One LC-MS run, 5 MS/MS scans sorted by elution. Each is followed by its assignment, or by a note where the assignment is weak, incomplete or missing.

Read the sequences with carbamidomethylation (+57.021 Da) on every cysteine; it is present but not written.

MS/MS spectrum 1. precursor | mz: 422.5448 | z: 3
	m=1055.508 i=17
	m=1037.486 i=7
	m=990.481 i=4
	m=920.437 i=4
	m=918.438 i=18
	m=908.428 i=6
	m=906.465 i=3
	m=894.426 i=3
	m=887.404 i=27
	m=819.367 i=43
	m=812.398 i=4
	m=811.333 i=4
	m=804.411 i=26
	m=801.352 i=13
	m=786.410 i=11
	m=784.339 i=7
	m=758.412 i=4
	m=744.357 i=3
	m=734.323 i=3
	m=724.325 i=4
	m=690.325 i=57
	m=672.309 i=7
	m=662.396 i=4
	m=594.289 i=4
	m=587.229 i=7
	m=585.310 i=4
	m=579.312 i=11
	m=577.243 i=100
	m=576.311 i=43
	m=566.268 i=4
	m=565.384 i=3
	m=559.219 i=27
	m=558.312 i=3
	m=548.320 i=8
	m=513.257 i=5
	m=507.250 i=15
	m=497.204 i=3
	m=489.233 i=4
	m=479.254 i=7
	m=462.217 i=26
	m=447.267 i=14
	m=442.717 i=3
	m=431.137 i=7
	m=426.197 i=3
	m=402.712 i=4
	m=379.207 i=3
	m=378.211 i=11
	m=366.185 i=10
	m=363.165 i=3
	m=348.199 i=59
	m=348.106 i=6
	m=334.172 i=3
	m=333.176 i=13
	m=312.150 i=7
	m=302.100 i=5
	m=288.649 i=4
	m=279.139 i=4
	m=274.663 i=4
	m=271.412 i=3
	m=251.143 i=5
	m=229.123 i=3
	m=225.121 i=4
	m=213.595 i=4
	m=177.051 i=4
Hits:
- PIHVELDEGEK	0.99
Ions assigned:
y3 +GEK	333.176
y4 +E	462.217
y5 +D	577.243
y6 +L	690.325
y7 +E	819.367
y8 +V	918.438
y9 +H	1055.508
b3 +PIH	348.199
b4 +V	447.267
b5 +E	576.311
b7 +LD	804.411
b7++	402.712
b9 +EG	990.481
y6-H2O	672.309
y7-H2O	801.352
y9-H2O	1037.486
b7-H2O	786.410
DEGE internal	431.137
IHVE internal	479.254

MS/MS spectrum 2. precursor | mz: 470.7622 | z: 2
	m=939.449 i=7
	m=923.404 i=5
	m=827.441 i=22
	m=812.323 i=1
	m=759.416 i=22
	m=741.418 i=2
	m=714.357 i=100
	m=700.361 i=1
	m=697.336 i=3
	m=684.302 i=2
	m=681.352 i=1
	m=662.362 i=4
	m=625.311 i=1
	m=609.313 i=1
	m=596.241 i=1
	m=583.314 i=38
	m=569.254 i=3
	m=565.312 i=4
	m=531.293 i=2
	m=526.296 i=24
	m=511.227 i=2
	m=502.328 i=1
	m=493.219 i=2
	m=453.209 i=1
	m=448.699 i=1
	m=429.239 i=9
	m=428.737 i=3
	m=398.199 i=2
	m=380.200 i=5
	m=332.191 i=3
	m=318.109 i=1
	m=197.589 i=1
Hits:
- ILMGPPGAGK	0.99
Ions assigned:
y4	332.191
y5 +P	429.239
y6 +P	526.296
y7 +G	583.314
y8 +M	714.357
y9 +L	827.441
y8-NH3	697.336

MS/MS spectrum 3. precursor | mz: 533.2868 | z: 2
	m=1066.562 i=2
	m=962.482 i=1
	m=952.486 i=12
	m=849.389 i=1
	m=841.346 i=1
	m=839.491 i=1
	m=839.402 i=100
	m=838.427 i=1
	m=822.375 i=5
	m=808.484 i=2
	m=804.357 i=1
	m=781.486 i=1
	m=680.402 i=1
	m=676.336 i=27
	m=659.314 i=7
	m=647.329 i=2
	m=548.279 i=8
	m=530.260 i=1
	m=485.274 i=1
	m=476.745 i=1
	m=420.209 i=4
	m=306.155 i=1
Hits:
- LIYQEIMR	0.99
Ions assigned:
y2 +MR	306.155
y4 +EI	548.279
y5 +Q	676.336
y6 +Y	839.402
y6++	420.209
y7 +I	952.486
y7++	476.745
b5	647.329
y4-H2O	530.260
y5-NH3	659.314
y6-NH3	822.375

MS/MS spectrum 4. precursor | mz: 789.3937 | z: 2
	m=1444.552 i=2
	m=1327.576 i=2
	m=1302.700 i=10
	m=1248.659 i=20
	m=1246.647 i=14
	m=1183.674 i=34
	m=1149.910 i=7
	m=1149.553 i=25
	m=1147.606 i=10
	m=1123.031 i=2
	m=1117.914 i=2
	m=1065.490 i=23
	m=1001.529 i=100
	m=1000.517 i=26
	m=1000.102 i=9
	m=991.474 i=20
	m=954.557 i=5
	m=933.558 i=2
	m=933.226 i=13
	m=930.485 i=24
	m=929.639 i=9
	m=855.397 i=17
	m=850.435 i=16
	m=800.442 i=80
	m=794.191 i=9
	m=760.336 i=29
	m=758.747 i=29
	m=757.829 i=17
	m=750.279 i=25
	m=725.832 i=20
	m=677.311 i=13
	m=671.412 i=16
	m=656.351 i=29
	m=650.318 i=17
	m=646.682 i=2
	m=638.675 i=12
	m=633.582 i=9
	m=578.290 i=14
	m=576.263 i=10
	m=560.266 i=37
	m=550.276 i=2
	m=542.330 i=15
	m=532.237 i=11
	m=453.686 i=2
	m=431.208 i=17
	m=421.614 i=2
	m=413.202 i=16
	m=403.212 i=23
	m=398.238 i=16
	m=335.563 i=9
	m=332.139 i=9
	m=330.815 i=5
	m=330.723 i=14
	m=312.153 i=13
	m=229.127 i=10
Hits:
- TTEVFAEEPSQIVK	0.50
- something unlisted	0.50
Ions assigned:
y6	671.412
y7 +E	800.442
y9 +AE	1000.517
y10 +F	1147.606
y11 +V	1246.647
b3 +TTE	332.139
b4 +V	431.208
b5 +F	578.290
b4-H2O	413.202
b5-H2O	560.266
b7-H2O	760.336
a4	403.212

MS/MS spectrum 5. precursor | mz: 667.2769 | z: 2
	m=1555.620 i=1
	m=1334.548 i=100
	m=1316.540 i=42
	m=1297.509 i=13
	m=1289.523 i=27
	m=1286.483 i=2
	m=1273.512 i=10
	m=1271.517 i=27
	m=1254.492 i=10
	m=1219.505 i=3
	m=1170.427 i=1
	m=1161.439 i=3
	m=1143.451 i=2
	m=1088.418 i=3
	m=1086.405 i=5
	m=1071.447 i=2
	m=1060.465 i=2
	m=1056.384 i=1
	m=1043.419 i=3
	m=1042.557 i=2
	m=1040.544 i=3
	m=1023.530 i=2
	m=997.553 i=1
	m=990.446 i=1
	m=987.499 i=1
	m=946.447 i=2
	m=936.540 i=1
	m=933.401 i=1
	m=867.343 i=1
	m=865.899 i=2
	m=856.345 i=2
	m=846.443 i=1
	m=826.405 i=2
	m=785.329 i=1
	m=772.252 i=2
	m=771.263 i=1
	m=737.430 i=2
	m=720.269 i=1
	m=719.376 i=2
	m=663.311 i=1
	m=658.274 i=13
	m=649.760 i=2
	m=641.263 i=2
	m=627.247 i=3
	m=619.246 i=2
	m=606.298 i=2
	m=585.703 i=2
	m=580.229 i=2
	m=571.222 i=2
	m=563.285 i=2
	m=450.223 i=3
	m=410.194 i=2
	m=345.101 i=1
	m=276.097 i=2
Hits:
- NDDILFLSDTK plus an iron(III) ion in place of three protons (+52.911 Da), site not determined	0.40
- something unlisted	0.60
Ions assigned:
y4	450.223
y8	936.540
y10 +D[+52.9115]D	1219.505
b6	771.263
b9 +LSD	1086.405
b10-NH3	1170.427
parent-H2O++	658.274

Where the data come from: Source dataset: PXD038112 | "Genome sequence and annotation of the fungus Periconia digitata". The biological source of the sample is Periconia digitata. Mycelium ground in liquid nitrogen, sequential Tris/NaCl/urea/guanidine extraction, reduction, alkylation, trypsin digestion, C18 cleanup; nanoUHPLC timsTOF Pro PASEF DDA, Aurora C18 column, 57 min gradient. Conditions of this sample: strain: Y3 (CNCM I-4278); material: mycelium. The proteins underwent trypsin digestion. Measured on timsTOF Pro.